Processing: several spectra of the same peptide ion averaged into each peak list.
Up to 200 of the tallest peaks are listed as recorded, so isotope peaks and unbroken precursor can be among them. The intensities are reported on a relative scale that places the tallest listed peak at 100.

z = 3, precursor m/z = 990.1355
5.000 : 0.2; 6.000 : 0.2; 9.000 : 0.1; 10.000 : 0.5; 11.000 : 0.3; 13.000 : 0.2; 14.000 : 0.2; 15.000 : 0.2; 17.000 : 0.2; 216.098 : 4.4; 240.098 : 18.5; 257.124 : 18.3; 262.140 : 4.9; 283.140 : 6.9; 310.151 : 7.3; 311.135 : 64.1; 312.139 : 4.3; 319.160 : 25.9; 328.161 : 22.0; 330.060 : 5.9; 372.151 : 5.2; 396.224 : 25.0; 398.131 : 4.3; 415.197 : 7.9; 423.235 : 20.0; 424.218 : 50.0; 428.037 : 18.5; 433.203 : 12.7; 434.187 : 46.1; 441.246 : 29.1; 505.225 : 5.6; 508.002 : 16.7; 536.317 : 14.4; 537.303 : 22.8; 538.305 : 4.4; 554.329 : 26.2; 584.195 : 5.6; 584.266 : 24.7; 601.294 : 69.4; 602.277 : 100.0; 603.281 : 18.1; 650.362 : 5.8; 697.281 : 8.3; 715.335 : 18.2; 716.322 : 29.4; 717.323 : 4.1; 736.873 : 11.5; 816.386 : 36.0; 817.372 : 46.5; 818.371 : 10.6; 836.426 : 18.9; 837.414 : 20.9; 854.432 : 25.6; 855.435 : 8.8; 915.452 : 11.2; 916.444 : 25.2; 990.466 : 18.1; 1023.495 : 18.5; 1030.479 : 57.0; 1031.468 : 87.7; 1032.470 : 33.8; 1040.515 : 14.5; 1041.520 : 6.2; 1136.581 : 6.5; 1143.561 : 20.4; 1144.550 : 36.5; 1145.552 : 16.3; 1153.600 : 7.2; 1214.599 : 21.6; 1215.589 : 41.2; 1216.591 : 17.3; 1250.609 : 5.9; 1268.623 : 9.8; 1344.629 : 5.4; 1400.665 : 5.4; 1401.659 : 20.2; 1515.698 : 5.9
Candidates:
* QQALINGEWLDANNGEAIDVTNPAN[Deamidated]GDK (fairly high)
* QQALINGEWLDANNGEAIDVTN[Deamidated]PANGDK (very low)
Share of listed intensity explained: 75%; Bonds covered: 22 of 27; Protein: Succinate-semialdehyde dehydrogenase [NADP(+)] GabD (gabD, P25526); Position in protein: 11-38
Fragment assignments (first sequence):
216.098 → internal TN
240.098 → b2-NH3
257.124 → b2
262.140 → y2
283.140 → internal NPA
310.151 → b3-H2O
311.135 → b3-NH3
312.139 → b3-NH3 M+1
319.160 → y3
328.161 → b3
372.151 → internal NGEA
415.197 → internal WLD
423.235 → b4-H2O
424.218 → b4-NH3
434.187 → y4
441.246 → b4
505.225 → y5
536.317 → b5-H2O
537.303 → b5-NH3
538.305 → b5-NH3 M+1
554.329 → b5
584.266 → y6-H2O
602.277 → y6
603.281 → y6 M+1
650.362 → b6-H2O
716.322 → y7
717.323 → y7 M+1
817.372 → y8
818.371 → y8 M+1
836.426 → b8-H2O
837.414 → b8-NH3
854.432 → b8
855.435 → b8 M+1
916.444 → y9
1023.495 → b9-NH3
1031.468 → y10
1032.470 → y10 M+1
1040.515 → b9
1041.520 → b9 M+1
1136.581 → b10-NH3
1144.550 → y11
1145.552 → y11 M+1
1153.600 → b10
1215.589 → y12
1216.591 → y12 M+1
1250.609 → b11-H2O
1268.623 → b11
1344.629 → y13
1401.659 → y14
1515.698 → y15

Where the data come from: Material from Escherichia coli was analysed. Note that fragmentation was by HCD.